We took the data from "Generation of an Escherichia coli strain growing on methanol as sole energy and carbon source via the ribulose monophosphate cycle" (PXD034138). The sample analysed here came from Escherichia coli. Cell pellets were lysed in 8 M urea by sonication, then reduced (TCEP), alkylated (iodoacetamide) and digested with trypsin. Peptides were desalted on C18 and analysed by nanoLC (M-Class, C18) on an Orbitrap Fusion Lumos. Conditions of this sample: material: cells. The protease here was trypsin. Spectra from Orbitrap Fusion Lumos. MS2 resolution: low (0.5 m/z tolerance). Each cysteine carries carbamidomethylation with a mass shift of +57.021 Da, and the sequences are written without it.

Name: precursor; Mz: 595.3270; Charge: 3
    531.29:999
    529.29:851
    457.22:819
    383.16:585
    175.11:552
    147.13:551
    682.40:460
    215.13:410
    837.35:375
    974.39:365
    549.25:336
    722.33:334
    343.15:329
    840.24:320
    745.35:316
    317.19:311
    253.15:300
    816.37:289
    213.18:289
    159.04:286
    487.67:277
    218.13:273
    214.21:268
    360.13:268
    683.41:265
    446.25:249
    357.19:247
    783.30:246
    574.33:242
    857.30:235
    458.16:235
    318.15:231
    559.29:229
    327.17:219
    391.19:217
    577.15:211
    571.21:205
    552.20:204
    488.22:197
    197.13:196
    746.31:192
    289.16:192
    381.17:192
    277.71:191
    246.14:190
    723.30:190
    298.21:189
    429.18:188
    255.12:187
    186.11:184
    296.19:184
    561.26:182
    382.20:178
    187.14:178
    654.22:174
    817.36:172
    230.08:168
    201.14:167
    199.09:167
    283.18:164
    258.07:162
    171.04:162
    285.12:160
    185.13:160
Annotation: 147.13 y1+, 159.04 a2+, 201.14 y2-NH3+, 218.13 y2+, 277.71 b5++, 289.16 y3+, 343.15 b3+, 360.13 y4+, 457.22 b4+, 458.16 b4+ isotope, 549.25 b10++, 574.33 y6+, 682.40 b6+, 683.41 b6+ isotope, 783.30 b7+, 816.37 y8+, 817.36 y8+ isotope, 840.24 b8+
Leading candidate: [Formyl]-TGRNPQTGKEITIAAAK
Est. probability: 0.85
PTMs: formylation on the N-terminus
Chemical formula: C75H130N24O26
Precursor error: +0.2 ppm
Explained intensity: 31%
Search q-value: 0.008
From protein: DNA-binding protein HU-beta (hupB, P0ACF6)
Observed mass: 1782.959 Da
Residues whose order the peaks leave open: T1-R3, T12-I13